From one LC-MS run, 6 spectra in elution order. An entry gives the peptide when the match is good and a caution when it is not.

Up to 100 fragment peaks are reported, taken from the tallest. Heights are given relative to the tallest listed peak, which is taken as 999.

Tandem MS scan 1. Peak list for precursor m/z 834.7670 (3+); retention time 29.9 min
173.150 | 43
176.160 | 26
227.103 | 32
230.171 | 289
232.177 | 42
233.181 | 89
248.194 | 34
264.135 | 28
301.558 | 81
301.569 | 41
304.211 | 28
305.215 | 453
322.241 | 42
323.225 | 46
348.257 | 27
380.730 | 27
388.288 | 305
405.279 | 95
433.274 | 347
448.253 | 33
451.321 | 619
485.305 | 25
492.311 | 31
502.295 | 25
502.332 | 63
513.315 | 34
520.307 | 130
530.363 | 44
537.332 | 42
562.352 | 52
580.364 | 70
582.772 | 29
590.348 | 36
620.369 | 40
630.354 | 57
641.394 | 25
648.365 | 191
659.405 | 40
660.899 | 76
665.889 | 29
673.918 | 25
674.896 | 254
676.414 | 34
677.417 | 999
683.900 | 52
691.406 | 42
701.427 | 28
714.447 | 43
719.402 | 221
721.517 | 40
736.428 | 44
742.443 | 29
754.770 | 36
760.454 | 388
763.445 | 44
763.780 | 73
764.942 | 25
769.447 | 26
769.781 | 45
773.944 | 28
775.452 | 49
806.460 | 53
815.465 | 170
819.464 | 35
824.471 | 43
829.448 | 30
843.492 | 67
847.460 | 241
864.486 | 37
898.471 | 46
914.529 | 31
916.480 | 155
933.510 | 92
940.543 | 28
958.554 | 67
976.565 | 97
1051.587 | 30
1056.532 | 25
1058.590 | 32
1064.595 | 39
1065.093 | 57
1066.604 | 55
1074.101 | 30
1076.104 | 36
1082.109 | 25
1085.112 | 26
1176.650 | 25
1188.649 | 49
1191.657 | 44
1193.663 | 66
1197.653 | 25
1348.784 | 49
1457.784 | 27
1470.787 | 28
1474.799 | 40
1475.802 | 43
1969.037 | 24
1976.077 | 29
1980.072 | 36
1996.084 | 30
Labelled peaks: 451.321 (y1), 580.364 (y2), 677.417 (y3), 1056.532 (y6), 433.274 (b1), 520.307 (b2), 648.365 (b3), 719.402 (b4), 847.460 (b5), 562.352 (y2-H2O), 659.405 (y3-H2O), 760.454 (y4-H3PO4), 380.730 (y4-H3PO4++), 958.554 (y6-H3PO4), 502.295 (b2-H2O), 630.354 (b3-H2O), 829.448 (b5-H2O), 916.480 (b6-H3PO4), 1348.784 (b7-H3PO4), 674.896 (b7-H3PO4++), 773.944 (b9-H3PO4++), 405.279 (a1), 492.311 (a2), 620.369 (a3), 691.406 (a4), 819.464 (a5), 227.103 (PE internal), 530.363 (K[TMTpro]P internal), 305.215 (intact tag)
Peptide candidates:
  [TMTpro]-QSQAQS[Phospho]K[TMTpro]PTT[Phospho]PEK[TMTpro], secure, 99%
Elemental formula: C83[13C]21H177N21[15N]6O38P2
Species: Mus musculus

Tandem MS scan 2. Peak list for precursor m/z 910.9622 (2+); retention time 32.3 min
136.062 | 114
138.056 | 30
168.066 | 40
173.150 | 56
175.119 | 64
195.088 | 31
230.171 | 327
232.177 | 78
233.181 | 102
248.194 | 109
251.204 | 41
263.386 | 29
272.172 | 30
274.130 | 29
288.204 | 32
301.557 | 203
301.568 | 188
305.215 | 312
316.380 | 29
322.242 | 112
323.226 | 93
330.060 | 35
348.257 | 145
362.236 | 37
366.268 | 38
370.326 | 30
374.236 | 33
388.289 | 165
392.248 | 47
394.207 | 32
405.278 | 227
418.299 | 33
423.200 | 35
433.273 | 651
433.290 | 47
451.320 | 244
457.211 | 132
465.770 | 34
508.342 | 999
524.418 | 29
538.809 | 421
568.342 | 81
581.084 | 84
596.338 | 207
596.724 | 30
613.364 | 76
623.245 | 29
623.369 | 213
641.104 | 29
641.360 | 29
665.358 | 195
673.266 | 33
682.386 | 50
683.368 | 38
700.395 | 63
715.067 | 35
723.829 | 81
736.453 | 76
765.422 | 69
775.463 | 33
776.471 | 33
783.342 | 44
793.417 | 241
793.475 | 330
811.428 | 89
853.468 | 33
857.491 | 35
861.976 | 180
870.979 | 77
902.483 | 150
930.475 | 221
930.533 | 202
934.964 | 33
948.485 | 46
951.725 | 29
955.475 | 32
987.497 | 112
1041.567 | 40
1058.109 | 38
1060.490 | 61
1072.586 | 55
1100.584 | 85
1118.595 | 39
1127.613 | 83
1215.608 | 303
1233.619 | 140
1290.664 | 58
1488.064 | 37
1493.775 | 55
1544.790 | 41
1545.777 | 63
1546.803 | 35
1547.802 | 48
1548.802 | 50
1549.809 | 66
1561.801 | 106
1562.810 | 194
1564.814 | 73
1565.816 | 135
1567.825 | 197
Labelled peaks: 451.320 (y1), 508.342 (y2), 623.369 (y3), 736.453 (y4), 793.475 (y5), 930.533 (y6), 465.770 (y6++), 433.273 (b1), 596.338 (b2), 775.463 (y5-H2O), 1041.567 (y7-NH3), 1127.613 (y8-H3PO4), 665.358 (b3-H3PO4), 793.417 (b4-H3PO4), 930.475 (b5-H3PO4), 987.497 (b6-H3PO4), 1100.584 (b7-H3PO4), 1215.608 (b8-H3PO4), 405.278 (a1), 568.342 (a2), 861.976 (precursor-H3PO4++), 195.088 (HG internal), 423.200 (HGLD internal), 305.215 (intact tag)
Peptide candidates:
  [TMTpro]-QYS[Phospho]QHGLDGK[TMTpro], secure, 99%
Elemental formula: C64[13C]14H124N17[15N]4O26P
Species: Mus musculus

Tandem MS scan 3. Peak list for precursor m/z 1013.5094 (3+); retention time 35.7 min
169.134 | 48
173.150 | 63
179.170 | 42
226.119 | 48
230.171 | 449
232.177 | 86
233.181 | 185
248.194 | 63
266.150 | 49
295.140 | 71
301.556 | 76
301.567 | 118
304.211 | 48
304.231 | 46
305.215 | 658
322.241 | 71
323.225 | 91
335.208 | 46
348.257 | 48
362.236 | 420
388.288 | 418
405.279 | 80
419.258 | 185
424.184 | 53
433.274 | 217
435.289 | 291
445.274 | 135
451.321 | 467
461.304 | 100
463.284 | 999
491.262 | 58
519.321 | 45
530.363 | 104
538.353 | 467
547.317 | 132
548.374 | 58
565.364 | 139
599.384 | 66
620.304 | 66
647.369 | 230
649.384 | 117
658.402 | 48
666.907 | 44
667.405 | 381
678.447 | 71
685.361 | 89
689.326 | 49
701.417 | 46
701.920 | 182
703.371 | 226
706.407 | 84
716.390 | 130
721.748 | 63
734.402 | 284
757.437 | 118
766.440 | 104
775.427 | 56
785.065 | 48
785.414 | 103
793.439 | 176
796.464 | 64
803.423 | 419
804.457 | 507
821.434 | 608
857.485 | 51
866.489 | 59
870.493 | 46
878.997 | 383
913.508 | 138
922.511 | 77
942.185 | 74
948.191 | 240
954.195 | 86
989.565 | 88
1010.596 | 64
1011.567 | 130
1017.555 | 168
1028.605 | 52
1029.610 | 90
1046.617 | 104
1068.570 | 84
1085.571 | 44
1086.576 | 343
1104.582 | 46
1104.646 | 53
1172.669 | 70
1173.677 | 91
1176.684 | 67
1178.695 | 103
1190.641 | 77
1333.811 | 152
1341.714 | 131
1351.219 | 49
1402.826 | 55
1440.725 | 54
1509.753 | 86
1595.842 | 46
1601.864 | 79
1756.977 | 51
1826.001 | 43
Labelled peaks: 451.321 (y1), 538.353 (y2), 804.457 (y4), 1333.811 (y6), 362.236 (b1), 463.284 (b2), 647.369 (b4), 734.402 (b5), 821.434 (b6), 1017.555 (b8), 649.384 (y3-H2O), 658.402 (y6-H2O++), 1402.826 (y7-H3PO4), 701.920 (y7-H3PO4++), 766.440 (y8-H3PO4++), 1756.977 (y10-H3PO4), 878.997 (y10-H3PO4++), 445.274 (b2-H2O), 716.390 (b5-H2O), 803.423 (b6-H2O), 1086.576 (b9-H3PO4), 1440.725 (b12-H3PO4), 435.289 (a2), 706.407 (a5), 793.439 (a6), 989.565 (a8), 226.119 (PQ internal), 530.363 (PK[TMTpro] internal), 796.464 (PK[TMTpro]HE internal), 305.215 (intact tag)
Peptide candidates:
  [TMTpro]-GTPSSSPVS[Phospho]PQES[Phospho]PK[TMTpro]HESK[TMTpro], secure, 99%
Elemental formula: C106[13C]21H209N27[15N]6O47P2
Species: Mus musculus

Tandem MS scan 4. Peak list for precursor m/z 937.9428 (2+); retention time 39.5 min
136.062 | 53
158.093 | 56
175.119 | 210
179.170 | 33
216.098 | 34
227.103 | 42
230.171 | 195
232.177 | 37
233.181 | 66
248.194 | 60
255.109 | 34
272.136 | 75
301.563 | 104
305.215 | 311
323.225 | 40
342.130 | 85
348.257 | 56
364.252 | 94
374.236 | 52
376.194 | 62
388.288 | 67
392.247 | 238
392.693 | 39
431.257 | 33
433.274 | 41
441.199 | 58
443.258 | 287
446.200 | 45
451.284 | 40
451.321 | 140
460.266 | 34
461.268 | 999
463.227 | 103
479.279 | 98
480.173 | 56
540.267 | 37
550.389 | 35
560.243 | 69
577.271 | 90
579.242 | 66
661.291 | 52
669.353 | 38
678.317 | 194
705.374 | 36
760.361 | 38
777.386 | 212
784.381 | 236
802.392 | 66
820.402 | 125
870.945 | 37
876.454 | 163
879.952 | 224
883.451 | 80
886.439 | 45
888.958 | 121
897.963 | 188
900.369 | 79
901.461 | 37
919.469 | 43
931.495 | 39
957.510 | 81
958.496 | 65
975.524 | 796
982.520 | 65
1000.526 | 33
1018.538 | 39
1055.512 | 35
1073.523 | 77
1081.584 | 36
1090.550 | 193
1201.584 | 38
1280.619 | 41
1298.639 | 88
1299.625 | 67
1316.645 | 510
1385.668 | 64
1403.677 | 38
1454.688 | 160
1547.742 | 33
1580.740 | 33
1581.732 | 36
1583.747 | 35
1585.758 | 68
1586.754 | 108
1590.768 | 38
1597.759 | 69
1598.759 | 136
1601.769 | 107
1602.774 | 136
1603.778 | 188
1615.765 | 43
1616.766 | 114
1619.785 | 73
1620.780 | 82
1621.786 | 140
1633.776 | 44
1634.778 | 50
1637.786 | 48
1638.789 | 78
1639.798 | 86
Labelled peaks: 175.119 (y1), 376.194 (y3), 463.227 (y4), 577.271 (y5), 678.317 (y6), 777.386 (y7), 876.454 (y8), 975.524 (y9), 1090.550 (y10), 1316.645 (y12), 392.247 (b1), 900.369 (b5), 158.093 (y1-NH3), 272.136 (y2-NH3), 446.200 (y4-NH3), 560.243 (y5-NH3), 661.291 (y6-NH3), 760.361 (y7-NH3), 957.510 (y9-H2O), 958.496 (y9-NH3), 1073.523 (y10-NH3), 1201.584 (y11-H2O), 1299.625 (y12-NH3), 1385.668 (y13-H3PO4), 461.268 (b2-H3PO4), 802.392 (b5-H3PO4), 901.461 (b6-H3PO4), 1000.526 (b7-H3PO4), 1280.619 (b9-H2O), 364.252 (a1), 888.958 (precursor-H3PO4++), 216.098 (TN internal), 227.103 (PE internal), 342.130 (PED internal), 441.199 (PEDV internal), 540.267 (PEDVV internal), 305.215 (intact tag)
Peptide candidates:
  [TMTpro]-SS[Phospho]PEDVVVTNSSNR, secure, 98%
Elemental formula: C67[13C]7H125N20[15N]2O32P
Species: Mus musculus

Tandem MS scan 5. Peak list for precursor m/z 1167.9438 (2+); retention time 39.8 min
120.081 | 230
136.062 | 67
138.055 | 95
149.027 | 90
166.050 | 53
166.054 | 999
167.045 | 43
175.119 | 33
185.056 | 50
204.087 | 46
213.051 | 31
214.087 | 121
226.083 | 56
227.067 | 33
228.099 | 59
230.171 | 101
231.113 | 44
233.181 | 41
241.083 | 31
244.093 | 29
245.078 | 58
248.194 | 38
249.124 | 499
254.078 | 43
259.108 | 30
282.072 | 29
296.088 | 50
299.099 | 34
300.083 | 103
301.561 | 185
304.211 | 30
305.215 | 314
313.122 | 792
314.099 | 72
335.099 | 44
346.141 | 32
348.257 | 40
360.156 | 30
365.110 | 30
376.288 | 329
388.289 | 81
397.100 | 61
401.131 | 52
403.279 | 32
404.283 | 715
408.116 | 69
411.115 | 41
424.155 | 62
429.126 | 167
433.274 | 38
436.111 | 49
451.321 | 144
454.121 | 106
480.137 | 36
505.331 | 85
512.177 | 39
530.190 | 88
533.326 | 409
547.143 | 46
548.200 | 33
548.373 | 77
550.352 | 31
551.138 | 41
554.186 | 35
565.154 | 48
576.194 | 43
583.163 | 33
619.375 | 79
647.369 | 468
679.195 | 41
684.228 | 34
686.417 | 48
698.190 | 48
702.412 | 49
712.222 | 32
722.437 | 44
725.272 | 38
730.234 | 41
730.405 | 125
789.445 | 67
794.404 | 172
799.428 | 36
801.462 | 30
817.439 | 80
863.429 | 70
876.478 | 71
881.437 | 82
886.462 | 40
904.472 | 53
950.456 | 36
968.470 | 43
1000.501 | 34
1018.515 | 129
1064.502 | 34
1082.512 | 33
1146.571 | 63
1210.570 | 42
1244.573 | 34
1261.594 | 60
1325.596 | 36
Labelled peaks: 166.054 (y1), 313.122 (y2), 404.283 (b1), 533.326 (b2), 647.369 (b3), 794.404 (b4), 881.437 (b5), 968.470 (b6), 1082.512 (b7), 1210.570 (b8), 1325.596 (b9), 249.124 (y2-CH4SO), 424.155 (y3-H2O), 730.405 (b4-CH4SO), 817.439 (b5-CH4SO), 863.429 (b5-H2O), 904.472 (b6-CH4SO), 950.456 (b6-H2O), 1018.515 (b7-CH4SO), 1064.502 (b7-H2O), 1146.571 (b8-CH4SO), 1261.594 (b9-CH4SO), 376.288 (a1), 505.331 (a2), 619.375 (a3), 226.083 (EN-H2O internal), 227.067 (DE-H2O internal), 244.093 (EN internal), 245.078 (DE internal), 120.081 (imm. F), 305.215 (intact tag)
Peptide candidates:
  [TMTpro]-VENM[Oxidation]SSNQDGNDS[Phospho]DEFM[Oxidation], secure, 99%
Elemental formula: C82[13C]7H137N22[15N]2O43PS2
Species: Mus musculus

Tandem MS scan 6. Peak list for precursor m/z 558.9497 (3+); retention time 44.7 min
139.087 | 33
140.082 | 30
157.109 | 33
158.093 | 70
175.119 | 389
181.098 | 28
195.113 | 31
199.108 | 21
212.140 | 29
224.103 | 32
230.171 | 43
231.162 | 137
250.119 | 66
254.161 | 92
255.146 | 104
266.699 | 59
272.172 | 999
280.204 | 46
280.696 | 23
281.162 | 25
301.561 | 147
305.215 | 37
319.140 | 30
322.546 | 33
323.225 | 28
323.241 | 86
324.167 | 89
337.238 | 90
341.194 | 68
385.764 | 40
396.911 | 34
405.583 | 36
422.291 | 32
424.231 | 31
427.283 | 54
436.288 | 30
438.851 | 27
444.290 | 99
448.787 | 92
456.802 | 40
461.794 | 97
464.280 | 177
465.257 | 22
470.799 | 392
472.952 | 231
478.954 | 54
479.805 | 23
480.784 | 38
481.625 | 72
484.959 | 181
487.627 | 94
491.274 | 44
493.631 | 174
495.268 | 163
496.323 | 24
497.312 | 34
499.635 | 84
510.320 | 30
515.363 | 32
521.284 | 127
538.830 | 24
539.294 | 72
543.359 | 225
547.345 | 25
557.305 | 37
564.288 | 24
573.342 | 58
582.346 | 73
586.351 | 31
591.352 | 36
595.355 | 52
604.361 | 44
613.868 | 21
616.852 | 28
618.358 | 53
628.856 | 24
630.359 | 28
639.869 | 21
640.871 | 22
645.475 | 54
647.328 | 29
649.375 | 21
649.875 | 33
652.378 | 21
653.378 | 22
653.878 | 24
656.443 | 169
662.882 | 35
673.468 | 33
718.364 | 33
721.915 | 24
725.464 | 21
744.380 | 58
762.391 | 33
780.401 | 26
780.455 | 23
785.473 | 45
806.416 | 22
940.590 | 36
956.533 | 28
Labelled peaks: 175.119 (y1), 272.172 (y2), 319.140 (y5++), 231.162 (b1++), 280.696 (b2++), 673.468 (b3), 337.238 (b3++), 385.764 (b4++), 436.288 (b5++), 157.109 (y1-H2O), 158.093 (y1-NH3), 254.161 (y2-H2O), 255.146 (y2-NH3), 341.194 (y3-H3PO4), 539.294 (y5-H3PO4), 543.359 (b2-NH3), 656.443 (b3-NH3), 427.283 (b5-H2O++), 940.590 (b6-H3PO4), 470.799 (b6-H3PO4++), 645.475 (a3), 181.098 (PT-H2O internal), 199.108 (PT internal), 305.215 (intact tag)
Peptide candidates:
  [TMTpro]-RVLPTS[Phospho]PTS[Phospho]PR, favoured, 65%
  [TMTpro]-RVLPT[Phospho]SPTS[Phospho]PR, outside chance, 30%
The doubt is over which residue is modified.
Species: Mus musculus

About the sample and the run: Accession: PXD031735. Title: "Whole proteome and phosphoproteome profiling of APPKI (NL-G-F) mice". Organism: Mus musculus. Brain proteome and phosphoproteome of APP knock-in (NL-G-F) mice were profiled with TMT labelling and compared with wild type controls to understand molecular changes in amyloid pathology. Enzyme: trypsin. How were the spectra acquired? On Q Exactive HF, using HCD.